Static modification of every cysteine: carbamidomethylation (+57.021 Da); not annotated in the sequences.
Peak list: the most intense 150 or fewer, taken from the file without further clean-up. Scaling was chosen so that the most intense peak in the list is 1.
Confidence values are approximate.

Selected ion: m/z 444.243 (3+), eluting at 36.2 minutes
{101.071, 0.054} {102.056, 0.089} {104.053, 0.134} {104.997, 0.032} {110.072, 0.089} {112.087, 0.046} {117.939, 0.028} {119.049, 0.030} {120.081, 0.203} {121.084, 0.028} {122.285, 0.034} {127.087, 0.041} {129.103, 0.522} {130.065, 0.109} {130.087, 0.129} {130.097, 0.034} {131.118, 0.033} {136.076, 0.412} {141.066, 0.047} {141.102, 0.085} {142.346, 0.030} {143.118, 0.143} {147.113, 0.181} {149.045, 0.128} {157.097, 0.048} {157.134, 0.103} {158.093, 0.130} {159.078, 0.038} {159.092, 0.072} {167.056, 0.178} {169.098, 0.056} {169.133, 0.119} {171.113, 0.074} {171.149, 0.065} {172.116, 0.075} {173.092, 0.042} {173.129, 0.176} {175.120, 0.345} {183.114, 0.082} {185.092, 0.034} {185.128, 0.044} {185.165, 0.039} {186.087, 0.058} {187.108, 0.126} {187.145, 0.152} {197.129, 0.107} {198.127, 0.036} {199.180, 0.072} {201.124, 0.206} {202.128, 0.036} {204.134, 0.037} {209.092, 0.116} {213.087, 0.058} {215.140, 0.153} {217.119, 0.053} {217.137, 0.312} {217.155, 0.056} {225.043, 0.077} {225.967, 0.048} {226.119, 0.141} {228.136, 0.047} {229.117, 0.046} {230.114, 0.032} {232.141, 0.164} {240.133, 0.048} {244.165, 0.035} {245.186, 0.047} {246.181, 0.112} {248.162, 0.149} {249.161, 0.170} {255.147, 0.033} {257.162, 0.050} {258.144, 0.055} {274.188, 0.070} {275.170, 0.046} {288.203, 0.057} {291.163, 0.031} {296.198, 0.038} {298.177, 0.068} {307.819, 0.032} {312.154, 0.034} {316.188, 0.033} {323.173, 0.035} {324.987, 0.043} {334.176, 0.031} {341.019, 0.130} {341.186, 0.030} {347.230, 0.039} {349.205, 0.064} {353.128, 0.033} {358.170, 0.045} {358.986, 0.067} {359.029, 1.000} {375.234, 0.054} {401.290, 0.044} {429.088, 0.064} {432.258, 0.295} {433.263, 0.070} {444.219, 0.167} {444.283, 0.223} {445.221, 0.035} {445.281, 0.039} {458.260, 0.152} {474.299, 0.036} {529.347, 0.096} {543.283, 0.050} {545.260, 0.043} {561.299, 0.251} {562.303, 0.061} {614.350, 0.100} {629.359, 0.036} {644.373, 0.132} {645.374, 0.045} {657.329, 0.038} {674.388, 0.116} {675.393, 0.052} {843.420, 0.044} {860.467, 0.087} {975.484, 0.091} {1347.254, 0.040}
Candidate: INKDWLEGTVR
Confidence: secure
Modifications: none
Theoretical neutral mass: 1329.7041 Da
Intensity explained: 18%
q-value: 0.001
Precursor neutral mass: 1329.707 Da
Order not shown by the fragments: I1-N2
Explained peaks: 102.056 [imm(E)]; 112.087 [imm(R-NH3)]; 158.093 [y1-NH3]; 159.092 [imm(W)]; 175.120 [y1]; 228.136 [b2]; 257.162 [y2-NH3]; 274.188 [y2]; 375.234 [y3]; 432.258 [y4]; 433.263 [y4 isotope]; 543.283 [y5-H2O]; 561.299 [y5]; 562.303 [y5 isotope]; 657.329 [b5]; 674.388 [y6]; 675.393 [y6 isotope]; 843.420 [y7-NH3]; 860.467 [y7]; 975.484 [y8]

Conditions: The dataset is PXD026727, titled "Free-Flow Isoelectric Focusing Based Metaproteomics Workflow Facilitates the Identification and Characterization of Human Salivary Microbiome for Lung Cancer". Digestion protease: trypsin. The measurements used Q Exactive Plus as the mass spectrometer and HCD for fragmentation.